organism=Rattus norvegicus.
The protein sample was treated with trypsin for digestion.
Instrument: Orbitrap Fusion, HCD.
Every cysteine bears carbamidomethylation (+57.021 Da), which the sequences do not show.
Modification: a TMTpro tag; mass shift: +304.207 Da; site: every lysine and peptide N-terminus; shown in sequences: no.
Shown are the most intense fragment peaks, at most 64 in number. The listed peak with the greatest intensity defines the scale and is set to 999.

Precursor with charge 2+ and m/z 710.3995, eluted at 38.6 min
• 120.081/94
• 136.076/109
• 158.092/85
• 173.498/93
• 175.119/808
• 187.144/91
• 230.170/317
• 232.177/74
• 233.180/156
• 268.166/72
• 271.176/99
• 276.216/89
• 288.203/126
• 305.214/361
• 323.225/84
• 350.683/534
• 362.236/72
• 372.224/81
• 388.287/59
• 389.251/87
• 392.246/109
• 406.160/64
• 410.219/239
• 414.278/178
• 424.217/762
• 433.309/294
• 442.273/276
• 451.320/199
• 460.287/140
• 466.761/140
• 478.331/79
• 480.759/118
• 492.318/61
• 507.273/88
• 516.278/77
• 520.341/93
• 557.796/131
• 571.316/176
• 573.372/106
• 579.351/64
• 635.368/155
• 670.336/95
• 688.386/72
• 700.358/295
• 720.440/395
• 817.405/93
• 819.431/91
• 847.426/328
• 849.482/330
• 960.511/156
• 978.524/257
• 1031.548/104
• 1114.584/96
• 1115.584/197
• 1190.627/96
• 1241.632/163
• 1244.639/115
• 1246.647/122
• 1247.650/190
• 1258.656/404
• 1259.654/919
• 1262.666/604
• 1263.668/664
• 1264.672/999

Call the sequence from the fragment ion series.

The precursor appears at m/z 710.3995 with charge 2+; its neutral mass is 1418.784 Da.

For the y series, read from the C-terminus and start from water plus a proton (19.018):
y1 175.119: +156.101 = R
y2 288.203: +113.084 = L/I
y3 389.251: +101.048 = T
y4 460.287: +71.036 = A
y5 573.372: +113.085 = L/I
y6 720.440: +147.068 = F
y7 849.482: +129.042 = E
y8 978.524: +129.042 = E
MH+ minus the last y ion: 441.27 = H with the terminal +304.21

b-ion ladder, read starting at the N-terminus, from a single proton (1.007):
b1 442.273: +441.266 = H with the terminal +304.21
b2 571.316: +129.043 = E
b3 700.358: +129.042 = E
b4 847.426: +147.068 = F
b5 960.511: +113.085 = L/I
b6 1031.548: +71.037 = A
MH+ less water exceeds the last b ion by 370.23, corresponding to an unassigned stretch

We match the spectrum to HEEFIATIR, calculated mass 1418.784 Da. Telling L from I takes more than these masses.

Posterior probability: 99%
What each peak is: 175.12 -> y1, 424.22 -> b4^2+, 720.44 -> y6, 305.21 -> tag ion, 849.48 -> y7, 847.43 -> b4, 700.36 -> b3, 442.27 -> b1, 978.52 -> y8, 414.28 -> a1, 571.32 -> b2, 960.51 -> b5, 460.29 -> y4, 557.80 -> b7-H2O^2+, 288.20 -> y2, 480.76 -> b5^2+, 573.37 -> y5, 1031.55 -> b6, 271.18 -> y2-NH3, 1114.58 -> b7-H2O, 120.08 -> Imm-F, 819.43 -> a4, 507.27 -> b6-H2O^2+, 389.25 -> y3, 158.09 -> y1-NH3, 372.22 -> y3-NH3, 516.28 -> b6^2+, 406.16 -> internal EEF